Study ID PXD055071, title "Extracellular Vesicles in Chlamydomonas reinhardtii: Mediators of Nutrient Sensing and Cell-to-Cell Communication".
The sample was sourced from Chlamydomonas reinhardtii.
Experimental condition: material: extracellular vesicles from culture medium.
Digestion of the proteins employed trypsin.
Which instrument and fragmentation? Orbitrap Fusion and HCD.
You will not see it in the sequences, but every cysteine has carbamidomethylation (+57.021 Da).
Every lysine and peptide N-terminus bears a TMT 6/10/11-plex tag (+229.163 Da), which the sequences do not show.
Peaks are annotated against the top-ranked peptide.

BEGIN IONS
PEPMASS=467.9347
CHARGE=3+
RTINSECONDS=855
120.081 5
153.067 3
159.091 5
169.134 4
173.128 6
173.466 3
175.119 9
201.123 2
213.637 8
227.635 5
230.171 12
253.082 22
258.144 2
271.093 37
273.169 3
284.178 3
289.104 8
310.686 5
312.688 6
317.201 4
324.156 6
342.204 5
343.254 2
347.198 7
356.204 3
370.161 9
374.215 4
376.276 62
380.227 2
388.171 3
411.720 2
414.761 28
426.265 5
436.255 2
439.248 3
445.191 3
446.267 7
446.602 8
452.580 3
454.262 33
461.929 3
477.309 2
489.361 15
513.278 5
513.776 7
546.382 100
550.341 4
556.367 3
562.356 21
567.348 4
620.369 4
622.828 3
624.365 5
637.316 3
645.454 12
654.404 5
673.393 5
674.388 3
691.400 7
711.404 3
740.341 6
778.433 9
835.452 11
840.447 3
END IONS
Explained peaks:
159.09 → imm(W)
227.64 → b2(2+)
230.17 → cleaved tag
258.14 → internal LGS
273.17 → y2-NH3(2+)
284.18 → b3(2+)
312.69 → b4(2+)
317.20 → b1
347.20 → b5-H2O(2+)
356.20 → b5(2+)
376.28 → y1
411.72 → b6-H2O(2+)
426.27 → a2
436.26 → b2-H2O
454.26 → b2
461.93 → parent-H2O(3+)
562.36 → y2
567.35 → b3
624.37 → b4
673.39 → y3-H2O
691.40 → y3
711.40 → b5
778.43 → y4
835.45 → y5
840.45 → b6
Sequence: SHLGSEWK
Posterior probability: 99%
Alternatives: n/a
Mods: only the fixed ones; Elemental formula: C58[13C]8H102N14[15N]2O17; Calculated mass: 1400.7818 Da; Precursor error: +0.3 ppm; Matched intensity: 38%; Backbone bonds with an ion: 7 of 7; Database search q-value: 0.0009; Protein match: Uncharacterized protein (CHLRE_12g504200v5, A8IJQ4); Residues: 30-37; Order taken from the database: none